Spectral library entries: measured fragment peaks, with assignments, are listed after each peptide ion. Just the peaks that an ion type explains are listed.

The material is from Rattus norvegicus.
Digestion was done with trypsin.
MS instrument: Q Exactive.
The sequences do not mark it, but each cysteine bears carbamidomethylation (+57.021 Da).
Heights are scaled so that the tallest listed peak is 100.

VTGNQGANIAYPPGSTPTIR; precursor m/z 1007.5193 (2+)
136.075: 3.4 (immonium Y) | 175.118: 6.4 (y1+) | 201.122: 3.8 (b2+) | 483.218: 3.0 (b5-NH3+) | 486.301: 6.8 (y4+) | 500.248: 2.6 (b5+) | 725.312: 4.6 (b8-NH3+) | 742.337: 3.4 (b8+)
828.461: 9.2 (y8+) | 907.495: 4.2 (y9-H2O+) | 908.481: 6.2 (y9-NH3+) | 909.444: 4.0 (b10-NH3+) | 925.499: 100.0 (y9+) | 1072.496: 3.1 (b11-NH3+) | 1088.574: 21.8 (y10+) | 1159.610: 25.3 (y11+)
1272.679: 5.6 (y12+) | 1386.721: 7.1 (y13+) | 1514.794: 7.4 (y15+)
Posterior probability: 0.99

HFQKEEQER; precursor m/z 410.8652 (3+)
120.080: 35.6 (immonium F) | 175.118: 100.0 (y1+) | 257.139: 23.6 (a2+) | 285.133: 53.5 (b2+) | 304.159: 12.2 (y2+) | 395.183: 26.1 (b3-H2O+) | 415.193: 26.0 (y3-NH3+) | 432.217: 35.2 (y3+)
561.266: 60.4 (y4+) | 690.309: 29.5 (y5+) | 818.396: 12.5 (y6+)
Posterior probability: 0.99

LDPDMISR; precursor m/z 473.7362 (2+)
175.119: 17.3 (y1+) | 185.091: 21.6 (internal DP-CO) | 201.123: 38.3 (a2+) | 213.086: 39.3 (internal DP) | 229.116: 24.8 (b2+) | 245.125: 7.3 (y2-NH3+) | 262.152: 16.8 (y2+) | 328.114: 4.2 (internal DPD)
359.679: 29.4 (y6++) | 375.238: 20.4 (y3+) | 506.279: 81.8 (y4+) | 621.298: 100.0 (y5+) | 701.334: 4.8 (y6-NH3+) | 718.358: 94.9 (y6+) | 833.372: 5.4 (y7+)
Posterior probability: 0.99